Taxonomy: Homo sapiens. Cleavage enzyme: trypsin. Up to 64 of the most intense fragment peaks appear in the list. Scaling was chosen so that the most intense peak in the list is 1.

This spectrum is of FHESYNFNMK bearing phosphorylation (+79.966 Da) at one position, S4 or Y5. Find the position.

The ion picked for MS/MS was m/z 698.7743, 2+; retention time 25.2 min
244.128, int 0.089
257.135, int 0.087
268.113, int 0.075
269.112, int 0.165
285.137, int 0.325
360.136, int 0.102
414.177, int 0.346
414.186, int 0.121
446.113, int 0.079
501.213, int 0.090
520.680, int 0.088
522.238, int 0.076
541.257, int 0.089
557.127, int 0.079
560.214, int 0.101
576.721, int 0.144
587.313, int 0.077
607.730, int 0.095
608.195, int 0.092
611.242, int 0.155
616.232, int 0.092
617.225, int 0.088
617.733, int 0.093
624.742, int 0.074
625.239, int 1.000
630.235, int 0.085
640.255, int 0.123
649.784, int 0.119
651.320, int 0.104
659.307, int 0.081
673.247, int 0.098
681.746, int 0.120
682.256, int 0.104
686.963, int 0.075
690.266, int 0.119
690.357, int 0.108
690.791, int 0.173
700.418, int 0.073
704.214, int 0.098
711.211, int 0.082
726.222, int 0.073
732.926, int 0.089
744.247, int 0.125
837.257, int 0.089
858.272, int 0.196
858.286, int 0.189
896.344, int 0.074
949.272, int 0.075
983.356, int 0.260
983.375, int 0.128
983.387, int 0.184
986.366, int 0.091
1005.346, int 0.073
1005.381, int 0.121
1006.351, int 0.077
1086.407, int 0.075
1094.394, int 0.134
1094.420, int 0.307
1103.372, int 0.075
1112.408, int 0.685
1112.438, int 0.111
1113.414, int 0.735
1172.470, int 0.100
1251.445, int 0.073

The modification sits at Y5, so the peptide is FHESY[+79.9663]NFNMK. A fit to b4 at 501.213 and y6 at 896.344 is obtained with Y5 and not with S4.

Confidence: almost certain
What each peak is: y6 at 896.344, y7 at 983.375, y8 at 1112.408, y9(2+) at 625.239, b2 at 285.137, b3 at 414.177, b4 at 501.213, b5 at 744.247, b6 at 858.286, b7 at 1005.346, b8(2+) at 560.214, y4-NH3 at 522.238, y8-H2O at 1094.394, y9-H2O(2+) at 616.232, b5-H2O at 726.222, a2 at 257.135, p-H3PO4(2+) at 649.784, p-NH3(2+) at 690.266, b7 M+1 at 1006.351, y8 M+1 at 1113.414